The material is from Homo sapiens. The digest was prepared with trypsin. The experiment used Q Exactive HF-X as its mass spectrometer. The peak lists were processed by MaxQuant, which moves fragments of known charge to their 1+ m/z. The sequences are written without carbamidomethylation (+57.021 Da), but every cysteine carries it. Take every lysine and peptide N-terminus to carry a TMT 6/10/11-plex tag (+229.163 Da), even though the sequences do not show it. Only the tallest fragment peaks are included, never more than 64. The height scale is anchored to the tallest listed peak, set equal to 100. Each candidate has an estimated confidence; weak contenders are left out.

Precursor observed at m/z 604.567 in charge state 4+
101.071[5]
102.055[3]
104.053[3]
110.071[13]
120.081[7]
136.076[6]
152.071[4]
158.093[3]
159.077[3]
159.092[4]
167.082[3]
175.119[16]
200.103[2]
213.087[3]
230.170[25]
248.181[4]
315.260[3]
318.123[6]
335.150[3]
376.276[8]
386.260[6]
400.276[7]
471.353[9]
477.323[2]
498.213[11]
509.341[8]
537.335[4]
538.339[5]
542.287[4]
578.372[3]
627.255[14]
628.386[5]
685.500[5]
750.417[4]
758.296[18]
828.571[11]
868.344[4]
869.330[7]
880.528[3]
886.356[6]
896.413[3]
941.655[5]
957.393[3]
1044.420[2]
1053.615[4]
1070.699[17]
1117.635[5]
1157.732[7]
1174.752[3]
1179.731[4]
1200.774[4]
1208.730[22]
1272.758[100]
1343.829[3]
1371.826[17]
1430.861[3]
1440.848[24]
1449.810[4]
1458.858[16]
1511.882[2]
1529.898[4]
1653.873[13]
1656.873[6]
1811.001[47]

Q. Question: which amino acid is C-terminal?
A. R (arginine).

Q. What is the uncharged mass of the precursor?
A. (m/z − 1.00728) × 4 = 2414.239 Da.

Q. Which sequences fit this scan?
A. IQKLESDVSAQMEYCR
Confidence: 99%

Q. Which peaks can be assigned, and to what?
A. y1 (175.119) | y2 (335.150) | y3 (498.213) | y4 (627.255) | y5 (758.296) | y6 (886.356) | y7 (957.393) | y8 (1044.420) | b3 (828.571) | b4 (941.655) | b5 (1070.699) | b6 (1157.732) | b7 (1272.758) | b8 (1371.826) | b9 (1458.858) | b10 (1529.898) | y1-NH3 (158.093) | y2-NH3 (318.123) | y6-H2O (868.344) | y6-NH3 (869.330) | b9-H2O (1440.848) | b10-H2O (1511.882) | a1 (315.260) | a8 (1343.829) | a9 (1430.861) | int. SA (159.077) | int. AQ (200.103) | int. KL (471.353) | Imm-Q (101.071) | Imm-E (102.055) | Imm-M (104.053) | Imm-Y (136.076) | whole tag (230.170)

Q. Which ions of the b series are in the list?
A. b3, b4, b5, b6, b7, b8, b9 and b10.

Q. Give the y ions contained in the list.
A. y1, y2, y3, y4, y5, y6, y7 and y8.

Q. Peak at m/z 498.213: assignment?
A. What appears at m/z 498.213 is y3, namely the last 3 residues (YCR), charge 1+.